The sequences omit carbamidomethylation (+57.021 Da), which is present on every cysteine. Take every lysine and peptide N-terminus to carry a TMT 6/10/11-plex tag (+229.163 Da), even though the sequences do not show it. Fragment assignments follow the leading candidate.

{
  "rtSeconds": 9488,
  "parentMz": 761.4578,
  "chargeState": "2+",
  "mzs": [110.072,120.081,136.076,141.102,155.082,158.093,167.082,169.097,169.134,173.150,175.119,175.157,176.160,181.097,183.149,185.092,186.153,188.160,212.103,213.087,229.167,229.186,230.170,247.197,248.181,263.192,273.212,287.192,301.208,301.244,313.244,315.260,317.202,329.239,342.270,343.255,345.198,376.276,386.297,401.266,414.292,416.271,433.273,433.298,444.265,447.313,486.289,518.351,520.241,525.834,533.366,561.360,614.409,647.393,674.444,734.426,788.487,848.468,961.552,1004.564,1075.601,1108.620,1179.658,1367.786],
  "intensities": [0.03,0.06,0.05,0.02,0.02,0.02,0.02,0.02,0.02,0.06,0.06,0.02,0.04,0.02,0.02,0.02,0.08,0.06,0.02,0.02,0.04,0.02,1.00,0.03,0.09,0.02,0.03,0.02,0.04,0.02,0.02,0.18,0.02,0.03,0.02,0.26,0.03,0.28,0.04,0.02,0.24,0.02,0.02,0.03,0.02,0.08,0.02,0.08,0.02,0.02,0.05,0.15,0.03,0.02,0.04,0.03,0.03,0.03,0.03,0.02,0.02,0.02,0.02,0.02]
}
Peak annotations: 376.276 y1+ | 447.313 y2+ | 518.351 y3+ | 647.393 y4+ | 734.426 y5+ | 848.468 y6+ | 961.552 y7+ | 1108.620 y8+ | 1179.658 y9+ | 343.255 b1+ | 414.292 b2+ | 561.360 b3+ | 674.444 b4+ | 788.487 b5+ | 1004.564 b7+ | 1075.601 b8+ | 315.260 a1+ | 386.297 a2+ | 533.366 a3+ | 120.081 imm(F) | 230.170 intact tag
Assignment: LAFLNSEAAK
Confidence: 99%
Not ruled out: none in contention
Modifications: only the fixed ones
Monoisotopic mass: 1520.8968 Da
Error: +2.8 ppm
Backbone bonds with an ion: 9 of 9
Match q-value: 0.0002
Residues whose order the peaks leave open: none

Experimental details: Sample species: Emiliania huxleyi. The protein sample was treated with trypsin for digestion. Acquisition: HCD on Q Exactive HF.